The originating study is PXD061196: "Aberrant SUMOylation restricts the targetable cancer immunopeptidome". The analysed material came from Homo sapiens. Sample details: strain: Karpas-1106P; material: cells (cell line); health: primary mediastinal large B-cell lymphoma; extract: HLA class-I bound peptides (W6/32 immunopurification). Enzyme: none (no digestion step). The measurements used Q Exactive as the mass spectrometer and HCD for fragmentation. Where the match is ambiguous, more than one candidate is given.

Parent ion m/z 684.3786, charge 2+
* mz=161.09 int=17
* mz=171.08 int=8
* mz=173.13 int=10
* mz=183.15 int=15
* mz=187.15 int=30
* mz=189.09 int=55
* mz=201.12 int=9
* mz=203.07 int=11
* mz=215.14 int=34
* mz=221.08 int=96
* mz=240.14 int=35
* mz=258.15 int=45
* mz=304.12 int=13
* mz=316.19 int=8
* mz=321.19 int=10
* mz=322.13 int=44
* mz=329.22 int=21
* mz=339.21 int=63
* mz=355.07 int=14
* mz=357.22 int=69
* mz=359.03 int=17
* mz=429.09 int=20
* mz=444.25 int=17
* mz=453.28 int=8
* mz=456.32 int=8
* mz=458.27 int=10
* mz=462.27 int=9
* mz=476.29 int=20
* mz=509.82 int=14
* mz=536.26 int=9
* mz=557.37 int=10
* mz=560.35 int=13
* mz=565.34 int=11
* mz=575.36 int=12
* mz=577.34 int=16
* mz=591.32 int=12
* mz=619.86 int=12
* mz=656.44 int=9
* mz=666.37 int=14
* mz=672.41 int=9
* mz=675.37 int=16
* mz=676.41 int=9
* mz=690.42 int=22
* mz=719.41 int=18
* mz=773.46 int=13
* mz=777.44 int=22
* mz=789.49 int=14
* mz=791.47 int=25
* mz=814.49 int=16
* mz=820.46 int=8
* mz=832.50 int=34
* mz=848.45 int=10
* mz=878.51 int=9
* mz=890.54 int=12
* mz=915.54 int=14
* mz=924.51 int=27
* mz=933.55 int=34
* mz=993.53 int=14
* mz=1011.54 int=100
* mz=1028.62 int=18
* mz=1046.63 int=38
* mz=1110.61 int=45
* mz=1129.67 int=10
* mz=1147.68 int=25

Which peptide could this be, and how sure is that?
[Acetyl]-SKVSFKITLTSD (confidence 0.99)

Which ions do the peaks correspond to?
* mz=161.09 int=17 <int TS-CO>
* mz=171.08 int=8 <int TS-H2O>
* mz=173.13 int=10 <?>
* mz=183.15 int=15 <?>
* mz=187.15 int=30 <int IT-CO>
* mz=189.09 int=55 <int TS>
* mz=201.12 int=9 <?>
* mz=203.07 int=11 <y2-H2O>
* mz=215.14 int=34 <int IT>
* mz=221.08 int=96 <y2>
* mz=240.14 int=35 <b2-H2O>
* mz=258.15 int=45 <b2>
* mz=304.12 int=13 <y3-H2O>
* mz=316.19 int=8 <int TLT>
* mz=321.19 int=10 <?>
* mz=322.13 int=44 <y3>
* mz=329.22 int=21 <a3>
* mz=339.21 int=63 <b3-H2O>
* mz=355.07 int=14 <?>
* mz=357.22 int=69 <b3>
* mz=359.03 int=17 <?>
* mz=429.09 int=20 <?>
* mz=444.25 int=17 <b4>
* mz=453.28 int=8 <?>
* mz=456.32 int=8 <int KITL>
* mz=458.27 int=10 <b8-H2O++>
* mz=462.27 int=9 <int KVSF>
* mz=476.29 int=20 <int SFKI>
* mz=509.82 int=14 <?>
* mz=536.26 int=9 <y5>
* mz=557.37 int=10 <?>
* mz=560.35 int=13 <?>
* mz=565.34 int=11 <b10-H2O++>
* mz=575.36 int=12 <?>
* mz=577.34 int=16 <?>
* mz=591.32 int=12 <b5>
* mz=619.86 int=12 <y11++>
* mz=656.44 int=9 <?>
* mz=666.37 int=14 <?>
* mz=672.41 int=9 <?>
* mz=675.37 int=16 <precursor-H2O++>
* mz=676.41 int=9 <?>
* mz=690.42 int=22 <?>
* mz=719.41 int=18 <b6>
* mz=773.46 int=13 <?>
* mz=777.44 int=22 <y7>
* mz=789.49 int=14 <?>
* mz=791.47 int=25 <?>
* mz=814.49 int=16 <b7-H2O>
* mz=820.46 int=8 <?>
* mz=832.50 int=34 <b7>
* mz=848.45 int=10 <?>
* mz=878.51 int=9 <?>
* mz=890.54 int=12 <?>
* mz=915.54 int=14 <b8-H2O>
* mz=924.51 int=27 <y8>
* mz=933.55 int=34 <b8>
* mz=993.53 int=14 <y9-H2O>
* mz=1011.54 int=100 <y9>
* mz=1028.62 int=18 <b9-H2O>
* mz=1046.63 int=38 <b9>
* mz=1110.61 int=45 <y10>
* mz=1129.67 int=10 <b10-H2O>
* mz=1147.68 int=25 <b10>

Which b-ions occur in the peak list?
b2, b3, b4, b5, b6, b7, b8, b9 and b10.

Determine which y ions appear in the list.
y2, y3, y5, y7, y8, y9, y10 and y11.

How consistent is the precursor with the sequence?
The theoretical m/z is 684.3745, which gives an error of +6.0 ppm.